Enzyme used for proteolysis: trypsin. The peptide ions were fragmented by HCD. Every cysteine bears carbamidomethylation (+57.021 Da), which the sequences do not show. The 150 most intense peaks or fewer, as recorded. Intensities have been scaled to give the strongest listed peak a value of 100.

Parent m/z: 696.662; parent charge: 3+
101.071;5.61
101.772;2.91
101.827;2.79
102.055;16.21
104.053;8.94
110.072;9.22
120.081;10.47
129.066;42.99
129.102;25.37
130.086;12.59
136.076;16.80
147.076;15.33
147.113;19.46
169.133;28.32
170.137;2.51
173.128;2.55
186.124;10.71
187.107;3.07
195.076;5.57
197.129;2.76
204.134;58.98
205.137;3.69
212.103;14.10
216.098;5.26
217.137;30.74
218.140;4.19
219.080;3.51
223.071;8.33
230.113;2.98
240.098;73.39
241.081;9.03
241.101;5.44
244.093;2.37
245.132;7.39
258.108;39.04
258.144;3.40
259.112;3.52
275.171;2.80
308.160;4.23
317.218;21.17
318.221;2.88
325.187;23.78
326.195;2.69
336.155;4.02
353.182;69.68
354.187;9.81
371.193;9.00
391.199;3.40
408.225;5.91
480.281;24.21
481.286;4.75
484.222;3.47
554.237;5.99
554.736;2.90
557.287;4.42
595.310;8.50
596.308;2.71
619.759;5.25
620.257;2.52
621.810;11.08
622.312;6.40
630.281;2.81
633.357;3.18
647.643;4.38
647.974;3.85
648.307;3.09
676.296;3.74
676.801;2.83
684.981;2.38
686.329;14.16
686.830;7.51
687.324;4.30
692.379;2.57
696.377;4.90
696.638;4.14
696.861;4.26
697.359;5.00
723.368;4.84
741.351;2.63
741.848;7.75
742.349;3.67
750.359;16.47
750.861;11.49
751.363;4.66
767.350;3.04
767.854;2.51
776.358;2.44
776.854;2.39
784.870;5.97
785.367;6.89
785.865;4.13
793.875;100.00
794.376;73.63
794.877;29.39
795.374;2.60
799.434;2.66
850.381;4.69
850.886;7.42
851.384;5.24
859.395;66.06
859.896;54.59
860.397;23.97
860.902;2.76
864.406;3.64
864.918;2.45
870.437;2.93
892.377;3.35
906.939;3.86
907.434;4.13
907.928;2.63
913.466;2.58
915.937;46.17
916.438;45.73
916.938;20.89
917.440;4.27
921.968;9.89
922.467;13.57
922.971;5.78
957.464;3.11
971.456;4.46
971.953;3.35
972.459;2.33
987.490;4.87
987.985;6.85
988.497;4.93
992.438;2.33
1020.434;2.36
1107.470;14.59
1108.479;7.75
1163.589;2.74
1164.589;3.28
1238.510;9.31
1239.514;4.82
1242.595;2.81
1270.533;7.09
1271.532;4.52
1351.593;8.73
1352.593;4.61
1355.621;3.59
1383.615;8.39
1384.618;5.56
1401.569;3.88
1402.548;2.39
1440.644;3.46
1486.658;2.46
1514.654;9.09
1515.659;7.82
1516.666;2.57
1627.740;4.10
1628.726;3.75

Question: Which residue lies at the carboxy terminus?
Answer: K = lysine.

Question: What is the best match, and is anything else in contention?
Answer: EQLMSQEERSFQDYLGK 0.99

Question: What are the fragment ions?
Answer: y13^2 = 793.88, y13^2 isotope = 794.38, b2-18 = 240.10, b3-18 = 353.18, y14^2 = 859.40, y2 = 204.13, y14^2 isotope = 859.90, y15^2 = 915.94, y15^2 isotope = 916.44, b2 = 258.11, int. LM-28 = 217.14, y13^2 2nd isotope = 794.88, y1-18 = 129.10, y4 = 480.28, y14^2 2nd isotope = 860.40, y3 = 317.22, y15^2 2nd isotope = 916.94, y1 = 147.11, imm Y = 136.08, y12^2 = 750.36, a1 = 102.06, y11^2 = 686.33, y1-17 = 130.09, y12^2 isotope = 750.86, y10^2 = 621.81, y2-18 = 186.12, imm F = 120.08, b3-18 isotope = 354.19, b2-17 = 241.08, b3 = 371.19, imm M = 104.05, y5 = 595.31, y12-17^2 = 741.85, y11^2 isotope = 686.83, y14-17^2 = 850.89, int. LM = 245.13, y13-17^2 = 785.37, y10^2 isotope = 622.31, y13-18^2 = 784.87, imm Q = 101.07, b2-18 isotope = 241.10, int. SQ = 216.10, y14-17^2 isotope = 851.38, y6 = 723.37, y4 isotope = 481.29, y12^2 2nd isotope = 751.36, y16-17^2 = 971.46, y9^2 = 557.29, y15^2 3rd isotope = 917.44, int. LM-28 isotope = 218.14, y13-17^2 isotope = 785.87, y15-18^2 isotope = 907.43, y15-18^2 = 906.94, y2 isotope = 205.14, y12-17^2 isotope = 742.35, b2 isotope = 259.11, int. MS = 219.08, b4-18 = 484.22, y16-17^2 isotope = 971.95, y8 = 957.46, y2-17 = 187.11, a2 = 230.11, y7 = 870.44, y3 isotope = 318.22, y14^2 3rd isotope = 860.90, y5 isotope = 596.31, y12-18^2 = 741.35, y15-18^2 2nd isotope = 907.93, y13^2 3rd isotope = 795.37, int. QD = 244.09, y16-17^2 2nd isotope = 972.46

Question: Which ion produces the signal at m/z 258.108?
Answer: The ion observed at m/z 258.108 is b2. It represents the first 2 residues (EQ), charge 1+.

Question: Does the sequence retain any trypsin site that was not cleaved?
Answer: 1 missed: after R9.